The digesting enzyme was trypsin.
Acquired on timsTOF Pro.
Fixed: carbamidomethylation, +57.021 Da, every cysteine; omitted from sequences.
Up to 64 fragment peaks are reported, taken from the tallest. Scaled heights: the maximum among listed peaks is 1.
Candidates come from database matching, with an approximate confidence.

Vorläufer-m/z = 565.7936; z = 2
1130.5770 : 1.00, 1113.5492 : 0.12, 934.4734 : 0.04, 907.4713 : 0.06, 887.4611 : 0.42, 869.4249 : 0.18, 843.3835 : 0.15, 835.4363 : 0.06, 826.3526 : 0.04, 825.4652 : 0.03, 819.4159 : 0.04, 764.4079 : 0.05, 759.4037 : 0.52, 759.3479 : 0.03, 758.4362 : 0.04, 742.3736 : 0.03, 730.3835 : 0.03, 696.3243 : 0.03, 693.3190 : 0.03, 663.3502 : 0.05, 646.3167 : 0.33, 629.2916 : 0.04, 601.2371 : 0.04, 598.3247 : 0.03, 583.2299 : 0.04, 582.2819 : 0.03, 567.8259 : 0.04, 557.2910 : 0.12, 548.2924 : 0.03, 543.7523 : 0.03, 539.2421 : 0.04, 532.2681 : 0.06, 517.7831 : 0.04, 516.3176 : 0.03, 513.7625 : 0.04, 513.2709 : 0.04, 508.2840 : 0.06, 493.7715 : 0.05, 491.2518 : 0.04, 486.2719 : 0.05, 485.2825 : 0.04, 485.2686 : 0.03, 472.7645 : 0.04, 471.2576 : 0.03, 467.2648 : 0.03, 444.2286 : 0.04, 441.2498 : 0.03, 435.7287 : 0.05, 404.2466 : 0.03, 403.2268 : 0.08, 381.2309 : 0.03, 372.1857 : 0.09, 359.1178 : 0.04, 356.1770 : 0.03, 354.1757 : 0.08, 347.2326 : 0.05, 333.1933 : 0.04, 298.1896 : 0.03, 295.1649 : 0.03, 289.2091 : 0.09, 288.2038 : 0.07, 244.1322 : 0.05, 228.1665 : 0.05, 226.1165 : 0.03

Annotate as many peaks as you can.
[(226.1165, "b2-H2O+"), (244.1322, "b2+"), (288.2038, "y2+"), (354.1757, "b3-H2O+"), (359.1178, "internal NED"), (372.1857, "b3+"), (403.2268, "y3+"), (444.2286, "y7++"), (467.2648, "b4-H2O+"), (485.2686, "b4+"), (508.2840, "y8++"), (532.2681, "y4+"), (557.2910, "precursor-NH3++"), (582.2819, "b5-NH3+"), (629.2916, "y5-NH3+"), (646.3167, "y5+"), (742.3736, "y6-NH3+"), (759.4037, "y6+"), (826.3526, "b7-NH3+"), (843.3835, "b7+"), (887.4611, "y7+"), (1130.5770, "precursor+")]

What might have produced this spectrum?
  DKQLNEDLR, 99%